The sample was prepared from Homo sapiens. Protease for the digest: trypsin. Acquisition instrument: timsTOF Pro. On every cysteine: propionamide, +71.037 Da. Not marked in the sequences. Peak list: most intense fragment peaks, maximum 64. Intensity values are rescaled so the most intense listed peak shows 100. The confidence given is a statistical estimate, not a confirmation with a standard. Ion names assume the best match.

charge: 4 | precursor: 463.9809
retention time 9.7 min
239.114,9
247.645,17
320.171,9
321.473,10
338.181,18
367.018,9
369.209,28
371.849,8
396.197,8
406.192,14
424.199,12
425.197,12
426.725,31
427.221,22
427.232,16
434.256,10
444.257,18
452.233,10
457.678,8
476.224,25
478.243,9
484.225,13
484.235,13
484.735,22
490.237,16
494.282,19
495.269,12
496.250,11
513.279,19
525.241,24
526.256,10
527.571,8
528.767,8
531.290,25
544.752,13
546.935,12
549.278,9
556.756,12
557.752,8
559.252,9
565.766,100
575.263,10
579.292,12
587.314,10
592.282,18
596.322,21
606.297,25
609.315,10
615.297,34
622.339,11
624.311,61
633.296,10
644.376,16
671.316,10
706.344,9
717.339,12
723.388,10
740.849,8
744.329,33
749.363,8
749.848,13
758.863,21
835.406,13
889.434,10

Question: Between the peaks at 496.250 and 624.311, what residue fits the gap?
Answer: The step is 128.061; glutamine (Q) has residue mass 128.059 and matches it.

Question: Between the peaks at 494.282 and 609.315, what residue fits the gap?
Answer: Taking the difference yields 115.033, in agreement with aspartate (D), residue mass 115.027.

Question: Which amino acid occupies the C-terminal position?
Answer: R = arginine.

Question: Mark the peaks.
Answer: y8^2+ at 565.766; b6 at 624.311; y9^2+ at 615.297; y6^2+ at 426.725; y5^2+ at 369.209; b6-H2O at 606.297; y3 at 494.282; y4-NH3 at 592.282; b3 at 338.181; y3^2+ at 247.645; y12-NH3^2+ at 749.848; y6-NH3 at 835.406; y7^2+ at 484.235; y8-H2O^2+ at 556.756; b5 at 496.250; y4 at 609.315; b12-H2O^2+ at 671.316; b7 at 723.388; internal TH at 239.114; b5-H2O at 478.243; b7-NH3 at 706.344; b3-H2O at 320.171; y12-H2O^2+ at 749.363

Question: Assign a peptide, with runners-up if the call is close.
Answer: VTHTGQVYDDKDYRR - very high
Likely co-fragmented peptide: ARSDEGQLSPATR (3+, m/z 463.24): y4 at 444.257; y5 at 531.290; b5 at 559.252; y6 at 644.376; b7 at 744.329